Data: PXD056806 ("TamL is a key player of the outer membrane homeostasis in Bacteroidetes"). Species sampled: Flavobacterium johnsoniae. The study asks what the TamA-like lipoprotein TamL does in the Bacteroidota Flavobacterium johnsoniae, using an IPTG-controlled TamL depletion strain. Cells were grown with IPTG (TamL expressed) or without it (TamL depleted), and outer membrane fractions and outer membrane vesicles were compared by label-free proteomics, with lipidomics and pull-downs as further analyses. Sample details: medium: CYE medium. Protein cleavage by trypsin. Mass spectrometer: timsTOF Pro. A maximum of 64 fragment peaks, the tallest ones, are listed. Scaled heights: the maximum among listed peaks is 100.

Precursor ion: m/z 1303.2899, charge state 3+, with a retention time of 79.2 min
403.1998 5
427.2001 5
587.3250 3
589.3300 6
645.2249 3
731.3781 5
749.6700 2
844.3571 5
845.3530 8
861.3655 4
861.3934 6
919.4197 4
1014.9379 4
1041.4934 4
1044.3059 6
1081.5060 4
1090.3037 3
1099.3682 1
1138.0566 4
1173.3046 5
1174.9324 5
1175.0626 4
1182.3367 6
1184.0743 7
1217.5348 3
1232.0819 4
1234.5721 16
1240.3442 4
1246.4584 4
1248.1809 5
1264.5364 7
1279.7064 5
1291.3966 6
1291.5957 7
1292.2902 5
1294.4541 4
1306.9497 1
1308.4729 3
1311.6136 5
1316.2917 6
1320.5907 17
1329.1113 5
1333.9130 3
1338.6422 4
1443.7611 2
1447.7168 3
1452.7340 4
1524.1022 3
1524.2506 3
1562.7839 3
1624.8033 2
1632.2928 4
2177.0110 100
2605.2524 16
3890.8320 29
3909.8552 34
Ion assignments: 403.1998 -> y4 | 587.3250 -> y6 | 731.3781 -> y8 | 861.3934 -> y18++ | 2177.0110 -> y22 | 1524.2506 -> y30++ | 861.3655 -> b9 | 1234.5721 -> b12 | 1329.1113 -> y27-NH3++ | 427.2001 -> b5-H2O | 844.3571 -> b9-NH3 | 1217.5348 -> b12-NH3
Call: GNSSVSNSQPLYVIDGIPMLNSGSGQPNDTFGSLAGGNR
Match confidence: about even
Could also be: none